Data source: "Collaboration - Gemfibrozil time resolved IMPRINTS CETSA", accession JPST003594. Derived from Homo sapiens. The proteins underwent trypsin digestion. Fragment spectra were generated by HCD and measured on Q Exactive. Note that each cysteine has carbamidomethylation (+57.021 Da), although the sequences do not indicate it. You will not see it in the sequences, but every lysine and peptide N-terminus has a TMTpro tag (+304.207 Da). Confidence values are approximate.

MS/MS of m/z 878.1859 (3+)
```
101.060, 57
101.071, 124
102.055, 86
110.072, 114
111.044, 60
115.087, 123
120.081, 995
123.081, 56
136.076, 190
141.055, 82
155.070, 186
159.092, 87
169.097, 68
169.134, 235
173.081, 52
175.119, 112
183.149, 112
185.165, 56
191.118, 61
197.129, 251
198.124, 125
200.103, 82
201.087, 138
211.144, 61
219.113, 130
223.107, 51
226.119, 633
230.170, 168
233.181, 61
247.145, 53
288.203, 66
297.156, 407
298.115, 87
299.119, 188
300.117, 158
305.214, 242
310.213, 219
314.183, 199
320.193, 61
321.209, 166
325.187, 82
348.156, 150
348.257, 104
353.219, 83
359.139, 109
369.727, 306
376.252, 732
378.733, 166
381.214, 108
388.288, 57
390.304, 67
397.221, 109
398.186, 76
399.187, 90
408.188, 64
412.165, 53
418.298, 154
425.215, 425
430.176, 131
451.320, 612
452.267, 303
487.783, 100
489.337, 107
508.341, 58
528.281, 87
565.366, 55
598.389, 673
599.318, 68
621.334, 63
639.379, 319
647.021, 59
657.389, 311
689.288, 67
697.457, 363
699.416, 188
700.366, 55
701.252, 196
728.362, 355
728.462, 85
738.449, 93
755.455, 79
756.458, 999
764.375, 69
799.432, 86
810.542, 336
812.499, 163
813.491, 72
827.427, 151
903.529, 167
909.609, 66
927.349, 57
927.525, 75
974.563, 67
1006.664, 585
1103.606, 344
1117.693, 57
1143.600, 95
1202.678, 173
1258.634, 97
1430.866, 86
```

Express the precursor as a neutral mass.
Take the m/z, subtract 1.00728, multiply what remains by 3, and you get 2631.536 Da.

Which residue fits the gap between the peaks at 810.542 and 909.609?
Taking the difference yields 99.067, in agreement with valine (V), residue mass 99.068.

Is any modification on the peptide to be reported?
No modifications to list.

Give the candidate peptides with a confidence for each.
1. APPSVFAEVPQAQPVLVFK (secure, 99%)

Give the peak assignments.
101.071 (Imm-Q); 102.055 (Imm-E); 120.081 (Imm-F); 169.134 (internal-VP-28); 191.118 (internal-FA-28); 197.129 (internal-VP); 198.124 (internal-PQ-28); 200.103 (internal-QA); 201.087 (internal-AE); 219.113 (internal-FA); 226.119 (internal-PQ); 247.145 (internal-VF); 297.156 (internal-PQA); 305.214 (whole tag); 310.213 (internal-PVL); 325.187 (internal-VPQ); 348.156 (internal-FAE); 348.257 (a1); 376.252 (b1); 381.214 (internal-PPSV); 425.215 (internal-PQAQ); 451.320 (y1); 528.281 (internal-PPSVF); 598.389 (y2); 599.318 (internal-PPSVFA); 621.334 (internal-PQAQPV); 639.379 (b4-18); 657.389 (b4); 697.457 (y3); 728.462 (a5); 738.449 (b5-18); 756.458 (b5); 810.542 (y4); 903.529 (b6); 909.609 (y5); 974.563 (b7); 1006.664 (y6); 1103.606 (b8); 1117.693 (y7-17); 1202.678 (b9); 1430.866 (y10)

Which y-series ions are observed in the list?
y1, y2, y3, y4, y5, y6 and y10.